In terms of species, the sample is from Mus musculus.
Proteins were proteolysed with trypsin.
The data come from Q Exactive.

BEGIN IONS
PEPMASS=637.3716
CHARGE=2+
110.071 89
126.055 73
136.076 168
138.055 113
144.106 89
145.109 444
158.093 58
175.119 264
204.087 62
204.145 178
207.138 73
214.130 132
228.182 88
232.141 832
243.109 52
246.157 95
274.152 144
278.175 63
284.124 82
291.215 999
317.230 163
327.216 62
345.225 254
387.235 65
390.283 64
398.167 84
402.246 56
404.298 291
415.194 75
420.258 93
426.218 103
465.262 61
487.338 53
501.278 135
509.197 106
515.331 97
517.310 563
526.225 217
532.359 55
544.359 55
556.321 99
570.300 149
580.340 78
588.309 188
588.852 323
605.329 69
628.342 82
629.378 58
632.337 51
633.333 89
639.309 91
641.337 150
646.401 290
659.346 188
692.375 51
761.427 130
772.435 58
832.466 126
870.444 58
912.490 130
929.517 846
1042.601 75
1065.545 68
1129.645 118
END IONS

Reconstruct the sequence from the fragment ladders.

The precursor's neutral mass is 1272.729 Da, given m/z 637.3716 and charge 2+.

y ladder (C-terminus first), start = water + proton (19.018):
y1 291.215: +272.197 = K(+144.10)
y2 404.298: +113.083 = L/I
y3 532.359: +128.061 = Q
y4 646.401: +114.042 = N
y5 761.427: +115.026 = D
y6 832.466: +71.039 = A
y7 929.517: +97.051 = P
y8 1042.601: +113.084 = L/I
Last y -> MH+ (whole peptide): 231.13 = S with the terminal +144.10

b ladder, read from the N-terminal end, beginning with a proton (1.007):
b1 232.141: +231.134 = S with the terminal +144.10
b2 345.225: +113.084 = L/I
b ion 628.342: +283.117 = a gap that may be P + W (this step gives no order)
b ion 870.444: +242.102 = a gap that may be N + Q (this step gives no order)
From the last b ion up to MH+ less water: 385.28 = a gap that may be K(+144.10) + L/I (this step gives no order)

The assignment is (+144.10)-SIPADNQIK(+144.10), and calculation gives its mass as 1272.728 Da. The ladders do not distinguish L from I.

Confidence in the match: very high
Explained peaks: 291.215 [y1], 404.298 [y2], 532.359 [y3], 646.401 [y4], 761.427 [y5], 832.466 [y6], 929.517 [y7], 465.262 [y7 2+], 1042.601 [y8], 232.141 [b1], 345.225 [b2], 628.342 [b5], 870.444 [b7], 515.331 [y3-NH3], 629.378 [y4-NH3], 912.490 [y7-NH3], 327.216 [b2-H2O], 204.145 [a1], 317.230 [a2], 243.109 [NQ internal], 284.124 [PAD internal], 398.167 [PADN internal], 526.225 [PADNQ internal], 639.309 [PADNQI internal], 145.109 [intact tag]